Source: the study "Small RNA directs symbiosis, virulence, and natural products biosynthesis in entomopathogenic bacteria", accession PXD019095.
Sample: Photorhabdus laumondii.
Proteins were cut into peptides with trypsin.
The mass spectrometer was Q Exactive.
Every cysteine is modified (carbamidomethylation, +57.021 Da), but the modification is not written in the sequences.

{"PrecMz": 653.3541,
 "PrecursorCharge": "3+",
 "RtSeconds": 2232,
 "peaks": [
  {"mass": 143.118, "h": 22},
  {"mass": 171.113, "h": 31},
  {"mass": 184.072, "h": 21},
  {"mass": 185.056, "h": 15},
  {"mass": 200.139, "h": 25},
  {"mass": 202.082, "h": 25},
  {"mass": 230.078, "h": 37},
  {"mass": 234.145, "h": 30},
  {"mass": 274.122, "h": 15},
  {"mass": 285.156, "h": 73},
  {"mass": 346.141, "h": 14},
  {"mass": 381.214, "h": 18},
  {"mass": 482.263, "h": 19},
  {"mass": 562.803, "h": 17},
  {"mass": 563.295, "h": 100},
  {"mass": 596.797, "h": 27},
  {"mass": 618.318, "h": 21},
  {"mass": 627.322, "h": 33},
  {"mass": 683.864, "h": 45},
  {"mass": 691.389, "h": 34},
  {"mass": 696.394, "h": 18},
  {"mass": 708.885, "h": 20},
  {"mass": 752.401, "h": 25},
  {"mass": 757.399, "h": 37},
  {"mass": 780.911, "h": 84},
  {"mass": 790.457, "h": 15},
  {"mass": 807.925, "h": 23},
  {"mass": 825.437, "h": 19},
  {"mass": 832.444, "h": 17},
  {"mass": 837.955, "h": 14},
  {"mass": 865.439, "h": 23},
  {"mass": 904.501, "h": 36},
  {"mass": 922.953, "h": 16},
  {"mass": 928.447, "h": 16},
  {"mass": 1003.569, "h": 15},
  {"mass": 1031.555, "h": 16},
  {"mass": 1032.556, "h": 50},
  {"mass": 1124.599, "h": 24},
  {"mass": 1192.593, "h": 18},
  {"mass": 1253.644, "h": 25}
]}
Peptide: VANLGSLGDQVNVKPGYAR
Chance of being right: 0.99
Close rivals: nothing close
PTMs: none
Monoisotopic mass: 1957.0381 Da
Explained intensity: 42%
Backbone bonds with an ion: 10 of 18
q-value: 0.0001
Protein's organism: Photorhabdus laumondii
Precursor neutral mass: 1957.040 Da
Peak identities: {"563.295": "y5", "691.389": "y6", "790.457": "y7", "904.501": "y8", "1003.569": "y9", "708.885": "y13(2+)", "752.401": "y14(2+)", "780.911": "y15(2+)", "171.113": "b2", "285.156": "b3", "381.214": "b4-17", "143.118": "a2"}
Further peaks fit a co-eluting peptide: NDDTFIEGNKETLTFSK (3+, m/z 653.65): b2 230.078, y2 234.145, y4 482.263, y6 696.394, y7 825.437, y10 1124.599, y11 1253.644